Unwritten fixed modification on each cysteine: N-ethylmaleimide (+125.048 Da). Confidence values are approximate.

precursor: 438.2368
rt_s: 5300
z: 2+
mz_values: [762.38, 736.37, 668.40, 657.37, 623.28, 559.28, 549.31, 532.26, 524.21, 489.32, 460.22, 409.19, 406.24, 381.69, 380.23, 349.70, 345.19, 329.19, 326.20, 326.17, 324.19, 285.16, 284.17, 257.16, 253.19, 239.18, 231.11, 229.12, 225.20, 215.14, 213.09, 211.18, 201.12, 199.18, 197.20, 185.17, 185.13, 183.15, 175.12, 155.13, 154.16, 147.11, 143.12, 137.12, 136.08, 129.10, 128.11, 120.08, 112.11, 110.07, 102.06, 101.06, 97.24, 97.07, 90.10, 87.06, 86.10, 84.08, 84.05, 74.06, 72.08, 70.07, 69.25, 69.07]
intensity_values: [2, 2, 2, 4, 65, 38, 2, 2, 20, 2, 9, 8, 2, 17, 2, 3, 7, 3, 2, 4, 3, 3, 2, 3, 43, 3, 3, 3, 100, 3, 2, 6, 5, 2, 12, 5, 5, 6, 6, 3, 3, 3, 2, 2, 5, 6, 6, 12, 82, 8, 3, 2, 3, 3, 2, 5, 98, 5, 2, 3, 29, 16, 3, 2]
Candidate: [+26.0157]-ILVDM[+15.9949]SR (moderate)
Neutral mass: 874.459 Da
Assignments: 175.12 is y1 +R, 409.19 is y3 +M[+15.9949]S, 524.21 is y4 +D, 623.28 is y5 +V, 736.37 is y6 +L, 253.19 is b2 +[+26.0157]-IL, 345.19 is y3-CH4SO, 460.22 is y4-CH4SO, 559.28 is y5-CH4SO, 112.11 is a1, 225.20 is a2, 406.24 is parent-CH4SO^2+, 72.08 is Imm-V, 86.10 is Imm-L/I

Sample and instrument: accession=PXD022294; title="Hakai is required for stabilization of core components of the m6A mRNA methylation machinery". Organism: Drosophila melanogaster. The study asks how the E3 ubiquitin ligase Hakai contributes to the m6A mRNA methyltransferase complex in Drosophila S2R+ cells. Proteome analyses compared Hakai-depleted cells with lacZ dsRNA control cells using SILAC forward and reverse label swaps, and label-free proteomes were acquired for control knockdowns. Recorded for this sample: strain: S2R+; material: cells; silac mix: Hakai knockdown (heavy) vs lacZ control knockdown (light), forward. Cleaved with trypsin. The fragmentation method was HCD, and the measurements were made on Q Exactive Plus.